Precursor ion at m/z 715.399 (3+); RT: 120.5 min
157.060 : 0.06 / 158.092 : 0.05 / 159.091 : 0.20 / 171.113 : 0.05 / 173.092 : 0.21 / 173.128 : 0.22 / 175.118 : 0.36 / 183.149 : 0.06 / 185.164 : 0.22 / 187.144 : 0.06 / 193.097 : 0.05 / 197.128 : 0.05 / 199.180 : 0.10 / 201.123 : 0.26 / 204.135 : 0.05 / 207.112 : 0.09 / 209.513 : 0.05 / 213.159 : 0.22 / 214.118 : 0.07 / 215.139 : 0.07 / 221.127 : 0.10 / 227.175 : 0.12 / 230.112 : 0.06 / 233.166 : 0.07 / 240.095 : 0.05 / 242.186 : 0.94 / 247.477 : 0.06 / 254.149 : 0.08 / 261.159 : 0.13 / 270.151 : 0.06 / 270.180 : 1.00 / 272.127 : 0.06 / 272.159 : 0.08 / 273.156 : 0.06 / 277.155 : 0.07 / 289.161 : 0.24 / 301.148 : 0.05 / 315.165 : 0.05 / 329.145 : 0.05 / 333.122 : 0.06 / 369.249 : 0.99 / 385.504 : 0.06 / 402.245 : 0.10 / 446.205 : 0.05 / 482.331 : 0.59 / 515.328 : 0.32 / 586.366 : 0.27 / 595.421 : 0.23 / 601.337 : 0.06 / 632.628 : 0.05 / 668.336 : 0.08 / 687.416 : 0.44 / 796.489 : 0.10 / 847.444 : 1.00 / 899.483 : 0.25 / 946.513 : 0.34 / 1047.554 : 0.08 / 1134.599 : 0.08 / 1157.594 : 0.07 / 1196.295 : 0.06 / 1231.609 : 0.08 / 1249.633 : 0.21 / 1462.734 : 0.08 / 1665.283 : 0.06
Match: (+57.02)-VLVLLSGGVDSTVC(+57.02)TALLNR (75%)
Peak identities: 158.092: y1-NH3, 173.092: int TA, 173.128: int LS-CO, 175.118: y1, 185.164: int LV-CO, 199.180: int LL-CO, 201.123: int LS, 213.159: int LV, 214.118: int GGV, 227.175: int LL, 242.186: a2, 270.180: b2, 289.161: y2, 301.148: int SGGV, 315.165: int LSGG, 329.145: int GGVD, 333.122: int C(+57.02)TA, 369.249: b3, 402.245: y3, 446.205: int C(+57.02)TAL, 482.331: b4, 515.328: y4, 586.366: y5, 595.421: b5, 687.416: y6, 796.489: b8, 847.444: y7, 946.513: y8, 1047.554: y9, 1134.599: y10, 1231.609: y11-H2O, 1462.734: y14

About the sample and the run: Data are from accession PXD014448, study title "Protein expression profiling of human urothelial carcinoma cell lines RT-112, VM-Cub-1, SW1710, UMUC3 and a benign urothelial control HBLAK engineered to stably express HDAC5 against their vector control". The sample was obtained from Homo sapiens. Experimental condition: strain: UM-UC-3; material: cultured cells; genotype: empty vector control; health: urothelial carcinoma; medium: DMEM GlutaMAX with 10% fetal calf serum. Enzyme: trypsin. Fragment spectra were generated by HCD and measured on Q Exactive.